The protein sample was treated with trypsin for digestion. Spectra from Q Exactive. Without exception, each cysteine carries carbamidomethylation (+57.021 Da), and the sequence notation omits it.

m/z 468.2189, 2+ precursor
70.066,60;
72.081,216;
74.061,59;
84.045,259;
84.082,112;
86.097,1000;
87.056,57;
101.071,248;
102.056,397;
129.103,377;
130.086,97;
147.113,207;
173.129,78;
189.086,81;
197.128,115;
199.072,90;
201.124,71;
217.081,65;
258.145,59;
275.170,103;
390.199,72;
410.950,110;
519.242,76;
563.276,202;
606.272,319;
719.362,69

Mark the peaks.
147.11 y1, 275.17 y2, 390.20 y3, 519.24 y4, 606.27 y5, 719.36 y6, 217.08 b2, 129.10 y1-H2O, 130.09 y1-NH3, 258.15 y2-NH3, 199.07 b2-H2O, 102.06 a1, 189.09 a2, 173.13 internal SL-CO, 201.12 internal SL, 84.05 immonium E-H2O, 84.08 immonium K-NH3, 86.10 immonium L/I, 101.07 immonium Q

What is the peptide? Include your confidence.
ESLSEDQK
Conf.: high, 99%

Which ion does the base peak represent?
m/z 86.097 is identified as immonium L/I, representing the immonium ion of leucine or isoleucine.

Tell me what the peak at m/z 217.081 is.
m/z 217.081 = b2; the first 2 residues (ES), charge 1+.

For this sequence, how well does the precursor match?
m/z (calc) = 468.2195; error = -1.2 ppm.